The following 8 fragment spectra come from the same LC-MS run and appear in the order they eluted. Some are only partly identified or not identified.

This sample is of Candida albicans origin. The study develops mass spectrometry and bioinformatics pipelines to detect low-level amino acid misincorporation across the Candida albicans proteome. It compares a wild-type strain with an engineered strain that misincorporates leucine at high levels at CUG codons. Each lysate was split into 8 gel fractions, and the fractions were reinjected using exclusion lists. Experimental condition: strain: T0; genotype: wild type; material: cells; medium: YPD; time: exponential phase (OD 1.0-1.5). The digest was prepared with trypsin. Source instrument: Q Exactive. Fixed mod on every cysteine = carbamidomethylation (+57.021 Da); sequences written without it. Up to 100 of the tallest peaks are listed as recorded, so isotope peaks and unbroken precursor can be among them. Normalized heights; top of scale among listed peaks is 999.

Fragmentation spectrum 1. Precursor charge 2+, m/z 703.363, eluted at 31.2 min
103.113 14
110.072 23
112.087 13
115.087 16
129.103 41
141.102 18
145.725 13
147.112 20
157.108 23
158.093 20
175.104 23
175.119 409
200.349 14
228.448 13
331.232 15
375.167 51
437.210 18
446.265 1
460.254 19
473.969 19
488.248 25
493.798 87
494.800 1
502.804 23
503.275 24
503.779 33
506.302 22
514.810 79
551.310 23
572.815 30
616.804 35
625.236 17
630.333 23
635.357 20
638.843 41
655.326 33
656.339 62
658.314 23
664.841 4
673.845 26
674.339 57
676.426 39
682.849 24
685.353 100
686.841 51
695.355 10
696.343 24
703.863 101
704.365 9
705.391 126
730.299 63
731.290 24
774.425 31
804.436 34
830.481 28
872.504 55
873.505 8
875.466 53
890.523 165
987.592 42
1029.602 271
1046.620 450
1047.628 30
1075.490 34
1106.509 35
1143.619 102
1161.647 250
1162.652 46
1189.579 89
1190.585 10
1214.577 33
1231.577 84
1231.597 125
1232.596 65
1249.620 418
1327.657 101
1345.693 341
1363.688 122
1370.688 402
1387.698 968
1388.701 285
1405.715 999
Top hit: EDDVRDFVVRR, probability 0.80
Explained peaks: 112.087 imm(R-NH3) | 157.108 y1-H2O | 158.093 y1-NH3 | 175.119 y1 | 514.810 y8-H2O 2+ | 572.815 y9-NH3 2+ | 630.333 y10-NH3 2+ | 638.843 y10 2+ | 676.426 y5 | 730.299 b6 | 774.425 y6-NH3 | 1029.602 y8-NH3 | 1046.620 y8 | 1047.628 y8 M+1 | 1075.490 b9 | 1161.647 y9 | 1162.652 y9 M+1 | 1214.577 b10-NH3 | 1231.597 b10 | 1232.596 b10 M+1 | 1405.715 p

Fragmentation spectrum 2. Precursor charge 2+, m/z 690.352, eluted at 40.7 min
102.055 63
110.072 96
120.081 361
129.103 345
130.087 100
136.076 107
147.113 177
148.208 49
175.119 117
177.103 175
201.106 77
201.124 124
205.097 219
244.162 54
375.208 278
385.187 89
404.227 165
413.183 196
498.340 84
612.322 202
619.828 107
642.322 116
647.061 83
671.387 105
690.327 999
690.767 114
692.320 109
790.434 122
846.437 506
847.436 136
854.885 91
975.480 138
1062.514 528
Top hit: GFLSEGGTNIGTAR, probability 0.90
Mods: none
Bonds covered: 6 of 13
Explained peaks: 102.055 imm(E) | 120.081 imm(F) | 175.119 y1 | 177.103 a2 | 201.124 int. LS | 205.097 b2 | 404.227 y4 | 846.437 y9 | 847.436 y9 M+1 | 975.480 y10 | 1062.514 y11

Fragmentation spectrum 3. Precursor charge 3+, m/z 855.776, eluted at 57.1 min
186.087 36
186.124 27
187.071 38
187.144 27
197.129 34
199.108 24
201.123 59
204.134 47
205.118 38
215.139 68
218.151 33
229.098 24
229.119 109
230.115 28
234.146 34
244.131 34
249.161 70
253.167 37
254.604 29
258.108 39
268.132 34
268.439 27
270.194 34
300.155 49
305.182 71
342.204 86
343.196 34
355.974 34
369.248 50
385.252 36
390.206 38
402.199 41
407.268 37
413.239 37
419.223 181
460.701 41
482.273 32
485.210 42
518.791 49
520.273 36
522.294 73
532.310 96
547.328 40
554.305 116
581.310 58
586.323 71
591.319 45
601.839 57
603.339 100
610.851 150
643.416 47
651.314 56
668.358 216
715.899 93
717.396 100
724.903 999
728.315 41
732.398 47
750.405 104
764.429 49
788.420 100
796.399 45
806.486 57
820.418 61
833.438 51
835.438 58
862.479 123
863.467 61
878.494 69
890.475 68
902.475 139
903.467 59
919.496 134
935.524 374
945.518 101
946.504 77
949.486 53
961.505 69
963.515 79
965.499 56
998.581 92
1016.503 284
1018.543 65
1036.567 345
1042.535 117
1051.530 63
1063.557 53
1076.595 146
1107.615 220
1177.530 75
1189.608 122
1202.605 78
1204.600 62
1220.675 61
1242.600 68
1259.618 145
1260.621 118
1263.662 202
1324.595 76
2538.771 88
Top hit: FTLK(ac)SGRESPYFFNLGLFNTGK, probability 0.50; (ac)-FTLKSGRESPYFFNLGLFNTGK, probability 0.30
The fragments leave the site open.
Explained peaks, assuming the first: 186.124 y2-H2O | 204.134 y2 | 305.182 y3 | 402.199 y4-NH3 | 419.223 y4 | 532.310 b4 | 945.518 y9-H2O | 946.504 y9-NH3 | 961.505 b8 | 963.515 y9

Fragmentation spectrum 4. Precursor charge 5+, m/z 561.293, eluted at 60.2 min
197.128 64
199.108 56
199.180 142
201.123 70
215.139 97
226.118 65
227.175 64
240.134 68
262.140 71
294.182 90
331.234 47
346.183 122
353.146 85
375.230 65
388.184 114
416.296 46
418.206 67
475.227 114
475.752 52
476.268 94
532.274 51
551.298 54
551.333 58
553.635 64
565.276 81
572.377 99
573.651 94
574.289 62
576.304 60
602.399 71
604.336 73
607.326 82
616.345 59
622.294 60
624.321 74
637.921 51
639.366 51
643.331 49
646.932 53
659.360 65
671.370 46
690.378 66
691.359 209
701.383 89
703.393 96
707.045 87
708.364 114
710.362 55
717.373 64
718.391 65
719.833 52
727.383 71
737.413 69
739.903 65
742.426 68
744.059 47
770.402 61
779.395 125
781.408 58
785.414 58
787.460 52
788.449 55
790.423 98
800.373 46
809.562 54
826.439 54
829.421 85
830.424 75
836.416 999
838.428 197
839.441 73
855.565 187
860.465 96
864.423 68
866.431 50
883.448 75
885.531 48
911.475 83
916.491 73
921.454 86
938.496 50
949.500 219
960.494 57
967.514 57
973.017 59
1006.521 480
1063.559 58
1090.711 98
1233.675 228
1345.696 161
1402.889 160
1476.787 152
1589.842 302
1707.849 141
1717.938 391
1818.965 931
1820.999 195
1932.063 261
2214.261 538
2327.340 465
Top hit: SIPSRNTSQNNALLAATAAAANYGRNR, probability 0.25
Explained peaks: 201.123 b2 | 532.274 y10 2+ | 574.289 y11-NH3 2+ | 701.383 y14-H2O 2+ | 739.903 b14-H2O 2+ | 779.395 y6 | 916.491 y18 2+ | 921.454 y8 | 1063.559 y10 | 1717.938 y17

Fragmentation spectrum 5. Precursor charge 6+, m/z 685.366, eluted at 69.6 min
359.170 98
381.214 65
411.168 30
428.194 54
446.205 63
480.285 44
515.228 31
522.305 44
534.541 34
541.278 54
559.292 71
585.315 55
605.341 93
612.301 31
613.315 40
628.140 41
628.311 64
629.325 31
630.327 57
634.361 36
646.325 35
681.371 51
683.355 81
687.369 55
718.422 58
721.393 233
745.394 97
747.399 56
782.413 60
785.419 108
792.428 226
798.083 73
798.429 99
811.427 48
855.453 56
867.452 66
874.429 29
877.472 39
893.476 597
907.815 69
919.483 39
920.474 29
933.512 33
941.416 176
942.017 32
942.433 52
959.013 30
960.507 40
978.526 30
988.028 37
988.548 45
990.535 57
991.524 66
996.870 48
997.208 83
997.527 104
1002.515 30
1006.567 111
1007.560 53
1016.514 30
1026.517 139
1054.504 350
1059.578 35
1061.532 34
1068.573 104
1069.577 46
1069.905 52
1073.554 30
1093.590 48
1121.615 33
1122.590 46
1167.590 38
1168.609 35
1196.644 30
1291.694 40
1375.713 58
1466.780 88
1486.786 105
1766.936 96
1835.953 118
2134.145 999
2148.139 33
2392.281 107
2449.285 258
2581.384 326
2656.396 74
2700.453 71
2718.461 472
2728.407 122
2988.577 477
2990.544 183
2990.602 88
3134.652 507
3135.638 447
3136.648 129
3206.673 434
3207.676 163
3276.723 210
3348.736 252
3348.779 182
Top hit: ISPNFSIAAAFGNVHGVYKPGNVQLRPEILGDHQVYAK, probability 0.90
Mods: none
Bonds covered: 15 of 37
Explained peaks: 359.170 int. PNF | 381.214 y3 | 446.205 int. SPNF | 480.285 y4 | 541.278 b5-H2O | 559.292 b5 | 628.311 b6-H2O | 630.327 int. PNFSIA | 646.325 b6 | 745.394 y6 | 811.427 y14-NH3 2+ | 933.512 y16 2+ | 978.526 b19-H2O 2+ | 990.535 y17 2+ | 996.870 y27 3+ | 997.208 y27 3+ M+1 | 1121.615 b32 3+ | 1291.694 b25 2+ | 1766.936 y15 | 2134.145 y19 | 2581.384 y23 | 2700.453 y24-H2O | 2718.461 y24 | 2988.577 y27 | 3206.673 y29 | 3207.676 y29 M+1 | 3348.779 y31

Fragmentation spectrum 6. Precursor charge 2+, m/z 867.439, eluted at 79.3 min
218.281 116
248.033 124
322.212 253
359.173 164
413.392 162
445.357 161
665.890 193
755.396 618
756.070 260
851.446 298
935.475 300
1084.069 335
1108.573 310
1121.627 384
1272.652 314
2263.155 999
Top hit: LSSSSSSSLVSYFGGLR, probability 0.60
Explained peaks: 935.475 b10 | 1272.652 y12

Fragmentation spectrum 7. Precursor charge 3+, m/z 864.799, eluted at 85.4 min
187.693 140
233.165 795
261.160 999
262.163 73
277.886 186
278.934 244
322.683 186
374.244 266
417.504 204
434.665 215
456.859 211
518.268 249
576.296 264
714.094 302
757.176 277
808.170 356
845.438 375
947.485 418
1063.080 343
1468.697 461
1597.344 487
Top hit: FILFVGNLPYDIQQAELISHFK, probability 0.60
Explained peaks: 233.165 a2 | 261.160 b2 | 262.163 b2 M+1 | 374.244 b3 | 518.268 y4

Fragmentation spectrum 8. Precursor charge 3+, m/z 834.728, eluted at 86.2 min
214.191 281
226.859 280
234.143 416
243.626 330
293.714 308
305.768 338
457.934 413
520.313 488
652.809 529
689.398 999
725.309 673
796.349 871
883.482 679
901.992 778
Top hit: HESIEEAWLCDIDETVIEVSK, probability 0.60
Explained peaks: 234.143 y2 | 725.309 b6 | 796.349 b7